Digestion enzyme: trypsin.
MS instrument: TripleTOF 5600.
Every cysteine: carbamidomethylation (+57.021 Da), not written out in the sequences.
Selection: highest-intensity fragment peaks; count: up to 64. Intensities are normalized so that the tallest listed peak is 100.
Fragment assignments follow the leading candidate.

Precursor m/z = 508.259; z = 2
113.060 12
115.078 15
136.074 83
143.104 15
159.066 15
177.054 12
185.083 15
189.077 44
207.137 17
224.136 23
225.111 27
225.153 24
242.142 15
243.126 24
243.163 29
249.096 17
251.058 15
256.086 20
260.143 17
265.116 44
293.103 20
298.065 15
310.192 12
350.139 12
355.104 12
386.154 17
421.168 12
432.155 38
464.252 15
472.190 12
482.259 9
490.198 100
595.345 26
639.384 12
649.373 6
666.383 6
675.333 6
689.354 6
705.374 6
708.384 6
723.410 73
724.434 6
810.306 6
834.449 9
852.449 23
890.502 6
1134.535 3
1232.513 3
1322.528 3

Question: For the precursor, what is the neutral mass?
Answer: M = (m/z − 1.00728) × 2 = 1014.503 Da.

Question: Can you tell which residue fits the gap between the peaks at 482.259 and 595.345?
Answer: Peak-to-peak difference 113.086; matches leucine or isoleucine (L/I), residue mass 113.084.

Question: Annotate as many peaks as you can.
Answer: 482.259 [y4+], 595.345 [y5+], 666.383 [y6+], 723.410 [y7+], 852.449 [y8+], 350.139 [b3+], 421.168 [b4+], 464.252 [y4-H2O+], 834.449 [y8-H2O+], 265.116 [a2+], 136.074 [Imm-Y]

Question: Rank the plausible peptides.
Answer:
  YEGAISFTK: 0.99

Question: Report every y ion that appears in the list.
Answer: y4, y5, y6, y7 and y8.

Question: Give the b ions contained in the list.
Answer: b3 and b4.

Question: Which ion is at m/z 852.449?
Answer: The annotation at m/z 852.449 is y8+, which stands for the last 8 residues (EGAISFTK), charge 1+.

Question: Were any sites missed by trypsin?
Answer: No missed sites.